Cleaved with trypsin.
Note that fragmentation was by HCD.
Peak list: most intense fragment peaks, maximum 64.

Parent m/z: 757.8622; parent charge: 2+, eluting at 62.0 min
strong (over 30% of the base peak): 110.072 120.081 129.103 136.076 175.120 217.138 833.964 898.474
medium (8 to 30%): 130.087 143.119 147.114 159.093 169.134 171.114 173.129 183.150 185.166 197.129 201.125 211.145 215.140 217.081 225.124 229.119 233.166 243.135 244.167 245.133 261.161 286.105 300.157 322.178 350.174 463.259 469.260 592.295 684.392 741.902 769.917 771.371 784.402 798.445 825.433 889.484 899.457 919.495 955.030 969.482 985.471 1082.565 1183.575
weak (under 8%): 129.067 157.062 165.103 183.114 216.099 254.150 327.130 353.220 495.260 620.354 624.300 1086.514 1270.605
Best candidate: MISPTDVFEFNSK
Match probability: 0.99
Could also be: none close
Modified residues: none | Chemical formula: C68H103N15O22S | Theoretical neutral mass: 1513.7123 Da | Mass error: -1.6 ppm | Matched intensity: 29% | Precursor neutral mass: 1513.710 Da | Order taken from the database: M1-I2, D6-V7, F10-S12
Peak identities: imm(F) at 120.081 | y1-H2O at 129.103 | y1-NH3 at 130.087 | y1 at 147.114 | a2 at 217.138 | b2 at 245.133 | y4 at 495.260 | y10(2+) at 592.295 | y5 at 624.300 | y6 at 771.371 | y8 at 985.471 | y9 at 1086.514 | y10 at 1183.575 | y11 at 1270.605